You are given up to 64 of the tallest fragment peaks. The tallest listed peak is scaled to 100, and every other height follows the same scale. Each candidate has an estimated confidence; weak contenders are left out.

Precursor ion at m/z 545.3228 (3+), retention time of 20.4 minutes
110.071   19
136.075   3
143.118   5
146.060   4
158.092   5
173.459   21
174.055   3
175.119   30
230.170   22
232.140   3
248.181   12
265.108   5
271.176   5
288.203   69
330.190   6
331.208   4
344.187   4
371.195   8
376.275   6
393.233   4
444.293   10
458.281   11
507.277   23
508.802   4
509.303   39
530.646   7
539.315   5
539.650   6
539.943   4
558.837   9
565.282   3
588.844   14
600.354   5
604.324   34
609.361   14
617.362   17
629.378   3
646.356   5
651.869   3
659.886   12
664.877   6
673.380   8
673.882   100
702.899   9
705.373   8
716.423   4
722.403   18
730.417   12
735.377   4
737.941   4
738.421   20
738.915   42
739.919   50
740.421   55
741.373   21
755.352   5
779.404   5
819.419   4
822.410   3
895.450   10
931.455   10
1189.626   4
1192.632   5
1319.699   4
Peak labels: y1 at 175.12 | y2 at 288.20 | y5 at 617.36 | y7 at 819.42 | y8^2 at 588.84 | y9^2 at 646.36 | b2 at 458.28 | b5^2 at 509.30 | b6^2 at 558.84 | b7^2 at 609.36 | b8^2 at 673.88 | b9^2 at 730.42 | y1-17 at 158.09 | y2-17 at 271.18 | b7-18^2 at 600.35 | b8-18^2 at 664.88 | p-18^3 at 539.32 | p-17^3 at 539.65 | tag ion at 230.17
Likeliest peptide: [TMT6plex]-LDK[TMT6plex]SDVTEIR
Estimated probability: 99%
Modified residues: a TMT 6/10/11-plex tag on the N-terminus and a TMT 6/10/11-plex tag on K3
Elemental formula: C65[13C]8H126N16[15N]2O23
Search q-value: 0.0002
Source protein: Dynein axonemal heavy chain 10 (DNAH10, Q8IVF4)
Neutral mass: 1632.947 Da
Order taken from the database: S4-D5

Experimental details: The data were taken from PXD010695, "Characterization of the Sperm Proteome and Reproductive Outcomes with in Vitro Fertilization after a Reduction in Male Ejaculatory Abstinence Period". Origin (species): Homo sapiens. Sample details: material: sperm from semen; clinical group: normal. The protease used was trypsin. Data were collected with HCD fragmentation on Orbitrap Fusion.